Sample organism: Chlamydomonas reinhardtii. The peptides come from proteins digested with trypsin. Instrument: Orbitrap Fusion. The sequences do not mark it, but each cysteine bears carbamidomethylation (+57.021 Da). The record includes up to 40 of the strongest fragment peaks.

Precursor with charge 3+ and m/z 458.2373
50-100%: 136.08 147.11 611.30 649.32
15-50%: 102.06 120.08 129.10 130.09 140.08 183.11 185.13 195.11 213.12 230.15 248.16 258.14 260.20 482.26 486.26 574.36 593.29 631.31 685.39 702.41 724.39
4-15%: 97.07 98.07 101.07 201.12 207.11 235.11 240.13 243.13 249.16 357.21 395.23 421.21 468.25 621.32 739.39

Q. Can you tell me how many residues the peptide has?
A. Residues: 11.

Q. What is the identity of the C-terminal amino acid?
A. Lysine (K)

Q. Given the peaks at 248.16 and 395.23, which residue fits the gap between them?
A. A difference of 147.07 is observed; it matches phenylalanine (F), residue mass 147.07.

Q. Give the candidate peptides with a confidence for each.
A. KEVEYLESFTK
Reliability: near certain, 98%

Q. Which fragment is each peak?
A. y1 147.11; y2 248.16; y3 395.23; y4 482.26; y5 611.30; y6 724.39; b2 258.14; b3 357.21; b4 486.26; b5 649.32; y1-H2O 129.10; y1-NH3 130.09; y5-H2O 593.29; b2-H2O 240.13; b4-H2O 468.25; b5-H2O 631.31; a2 230.15; a5 621.32; internal SF-CO 207.11; internal SF 235.11; internal LE 243.13; Imm-E 102.06; Imm-F 120.08; Imm-Y 136.08

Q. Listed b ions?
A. b2, b3, b4 and b5.